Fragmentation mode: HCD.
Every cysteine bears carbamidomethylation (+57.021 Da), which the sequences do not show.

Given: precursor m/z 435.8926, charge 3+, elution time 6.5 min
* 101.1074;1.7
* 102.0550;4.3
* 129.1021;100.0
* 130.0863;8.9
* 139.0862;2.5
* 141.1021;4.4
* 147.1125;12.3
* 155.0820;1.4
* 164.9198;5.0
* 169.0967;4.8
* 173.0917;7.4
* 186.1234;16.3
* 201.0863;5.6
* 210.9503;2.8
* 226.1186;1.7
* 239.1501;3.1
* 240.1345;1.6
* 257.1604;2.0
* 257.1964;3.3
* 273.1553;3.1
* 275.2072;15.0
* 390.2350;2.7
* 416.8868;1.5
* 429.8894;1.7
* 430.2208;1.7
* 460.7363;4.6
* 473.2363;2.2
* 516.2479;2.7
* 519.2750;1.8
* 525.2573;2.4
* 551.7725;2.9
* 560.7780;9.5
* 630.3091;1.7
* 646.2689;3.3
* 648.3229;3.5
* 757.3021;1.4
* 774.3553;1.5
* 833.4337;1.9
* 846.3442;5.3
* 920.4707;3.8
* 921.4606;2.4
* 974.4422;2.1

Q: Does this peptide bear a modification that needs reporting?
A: Nope.

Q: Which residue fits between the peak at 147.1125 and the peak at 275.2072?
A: The two peaks differ by 128.0947; this matches lysine (K), residue mass 128.0950.

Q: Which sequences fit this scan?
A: GKAESGKEEDKK
Conf.: 99%

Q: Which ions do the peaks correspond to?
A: 147.1125 is y1; 275.2072 is y2; 390.2350 is y3; 519.2750 is y4; 648.3229 is y5; 833.4337 is y7; 920.4707 is y8; 460.7363 is y8^2; 525.2573 is y9^2; 560.7780 is y10^2; 416.8868 is y11^3; 186.1234 is b2; 257.1604 is b3; 473.2363 is b5; 129.1021 is y1-18; 130.0863 is y1-17; 257.1964 is y2-18; 630.3091 is y5-18; 516.2479 is y9-18^2; 551.7725 is y10-18^2; 169.0967 is b2-17; 239.1501 is b3-18; 240.1345 is b3-17; 429.8894 is parent-18^3; 430.2208 is parent-17^3; 273.1553 is internal-SGK; 101.1074 is imm. K; 102.0550 is imm. E